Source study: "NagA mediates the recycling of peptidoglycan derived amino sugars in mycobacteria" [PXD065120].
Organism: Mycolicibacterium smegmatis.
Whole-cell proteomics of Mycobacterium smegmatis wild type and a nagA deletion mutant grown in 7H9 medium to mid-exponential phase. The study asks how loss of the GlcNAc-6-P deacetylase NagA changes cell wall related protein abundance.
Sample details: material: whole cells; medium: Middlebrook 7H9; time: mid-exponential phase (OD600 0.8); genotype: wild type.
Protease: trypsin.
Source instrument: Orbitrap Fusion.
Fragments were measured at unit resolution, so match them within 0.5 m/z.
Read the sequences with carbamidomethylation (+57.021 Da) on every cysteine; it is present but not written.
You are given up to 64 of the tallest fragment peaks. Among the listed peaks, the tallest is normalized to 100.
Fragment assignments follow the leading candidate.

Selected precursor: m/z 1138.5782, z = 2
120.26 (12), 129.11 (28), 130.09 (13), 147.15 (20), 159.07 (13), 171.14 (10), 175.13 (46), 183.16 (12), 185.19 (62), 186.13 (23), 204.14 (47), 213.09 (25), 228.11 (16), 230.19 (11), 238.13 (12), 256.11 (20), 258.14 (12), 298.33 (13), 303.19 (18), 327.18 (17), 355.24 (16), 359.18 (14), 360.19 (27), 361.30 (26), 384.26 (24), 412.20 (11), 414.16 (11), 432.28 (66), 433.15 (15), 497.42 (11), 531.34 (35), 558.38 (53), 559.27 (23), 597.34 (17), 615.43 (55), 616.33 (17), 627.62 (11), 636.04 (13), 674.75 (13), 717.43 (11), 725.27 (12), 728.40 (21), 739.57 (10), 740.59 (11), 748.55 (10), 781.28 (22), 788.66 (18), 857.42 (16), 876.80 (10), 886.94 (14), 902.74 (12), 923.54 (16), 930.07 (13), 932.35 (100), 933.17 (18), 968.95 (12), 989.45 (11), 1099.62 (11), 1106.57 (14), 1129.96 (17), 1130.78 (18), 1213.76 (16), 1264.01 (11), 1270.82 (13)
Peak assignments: 129.11: b(2), 147.15: y(1), 204.14: y(2), 228.11: b(3), 303.19: y(3), 360.19: y(4), 414.16: b(5), 558.38: y(6), 559.27: y(6) M+1, 597.34: a(7) or y(7)-H2O, 615.43: y(7), 616.33: y(7) M+1, 728.40: y(8), 748.55: y(15) 2+, 781.28: b(8), 932.35: y(18) 2+, 989.45: y(19) 2+ or y(10)-NH3, 1106.57: b(12)-NH3
Peptide call: AGVADPNRPTGSFMFLGPTGVGK
P(correct): 0.99
Not ruled out: nothing close
PTMs: none
Monoisotopic mass: 2275.1419 Da
Matched intensity: 39%
Cleavages seen: 11 of 22
Protein match: Chaperone protein ClpB (clpB, I7G296)
Residues: 591-613
Observed mass: 2275.142 Da
Stretches of unproven order: A1-G2, A4-D5, P6-R8, P9-F15, P18-T19